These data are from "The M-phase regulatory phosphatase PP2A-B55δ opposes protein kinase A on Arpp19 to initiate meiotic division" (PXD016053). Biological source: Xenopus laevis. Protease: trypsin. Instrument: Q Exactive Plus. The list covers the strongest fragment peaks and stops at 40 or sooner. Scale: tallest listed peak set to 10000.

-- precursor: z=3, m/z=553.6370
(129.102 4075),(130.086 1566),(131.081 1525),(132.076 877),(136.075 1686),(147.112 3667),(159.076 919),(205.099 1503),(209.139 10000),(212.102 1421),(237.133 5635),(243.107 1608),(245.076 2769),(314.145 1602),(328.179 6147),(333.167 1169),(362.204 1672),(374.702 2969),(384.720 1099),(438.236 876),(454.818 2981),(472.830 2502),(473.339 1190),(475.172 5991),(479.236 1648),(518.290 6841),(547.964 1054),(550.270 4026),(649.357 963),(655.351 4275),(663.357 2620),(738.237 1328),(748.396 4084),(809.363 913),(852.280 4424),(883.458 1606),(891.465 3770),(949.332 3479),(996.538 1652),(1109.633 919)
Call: HVNQALLDLHGVAGSK
Estimated probability: 0.99
Modifications: none
Monoisotopic mass: 1657.8900 Da
Precursor mass error: -0.5 ppm
Explained intensity: 62%
Backbone bonds with an ion: 10 of 15
Observed mass: 1657.889 Da
Annotation: 209.139 a2 | 518.290 y6 | 328.179 y7^2 | 237.133 b2 | 655.351 y7 | 129.102 y1-H2O | 550.270 b5 | 891.465 b8 | 147.112 y1 | 663.357 b6 | 362.204 y4 | 996.538 y10 | 479.236 b4 | 243.107 internal-NQ | 883.458 y9 | 314.145 internal-NQA | 130.086 y1-NH3 | 333.167 b3-H2O | 384.720 y8^2 | 547.964 precursor-NH3^3 | 649.357 b12^2 | 1109.633 y11